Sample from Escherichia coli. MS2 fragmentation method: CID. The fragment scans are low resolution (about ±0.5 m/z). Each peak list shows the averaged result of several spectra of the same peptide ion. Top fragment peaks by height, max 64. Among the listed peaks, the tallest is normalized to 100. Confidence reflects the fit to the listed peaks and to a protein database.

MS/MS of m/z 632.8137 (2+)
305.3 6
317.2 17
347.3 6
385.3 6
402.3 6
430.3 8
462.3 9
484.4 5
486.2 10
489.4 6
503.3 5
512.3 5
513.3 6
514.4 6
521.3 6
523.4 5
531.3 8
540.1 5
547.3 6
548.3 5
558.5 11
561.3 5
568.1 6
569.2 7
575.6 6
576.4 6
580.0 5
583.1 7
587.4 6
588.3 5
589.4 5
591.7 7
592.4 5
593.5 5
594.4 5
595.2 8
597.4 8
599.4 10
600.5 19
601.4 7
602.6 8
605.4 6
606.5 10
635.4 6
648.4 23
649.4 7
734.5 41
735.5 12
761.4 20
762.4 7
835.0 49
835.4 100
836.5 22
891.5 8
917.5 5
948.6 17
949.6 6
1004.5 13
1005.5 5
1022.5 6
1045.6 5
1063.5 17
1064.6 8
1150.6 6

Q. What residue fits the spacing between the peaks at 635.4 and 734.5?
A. That is a gap of 99.1, so it matches valine (V) (residue mass 99.1).

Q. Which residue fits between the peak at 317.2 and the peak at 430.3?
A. A difference of 113.1 is observed; it matches leucine or isoleucine (L/I), residue mass 113.1.

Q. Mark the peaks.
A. 305.3 (y3) | 521.3 (y5) | 635.4 (y6) | 734.5 (y7) | 835.4 (y8) | 948.6 (y9) | 1063.5 (y10) | 589.4 (y11^2+) | 317.2 (b3) | 430.3 (b4) | 531.3 (b5) | 1045.6 (y10-H2O) | 513.3 (b5-H2O) | 402.3 (a4) | 735.5 (y7 iso1) | 836.5 (y8 iso1) | 949.6 (y9 iso1) | 1064.6 (y10 iso1)

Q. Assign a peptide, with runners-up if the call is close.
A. {"SNDLTVNCLTGK": "99%"}

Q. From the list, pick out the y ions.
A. y3, y5, y6, y7, y8, y9, y10 and y11.

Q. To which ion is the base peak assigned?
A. m/z 835.4 represents y8, namely the last 8 residues (TVNCLTGK), charge 1+.

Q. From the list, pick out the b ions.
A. b3, b4 and b5.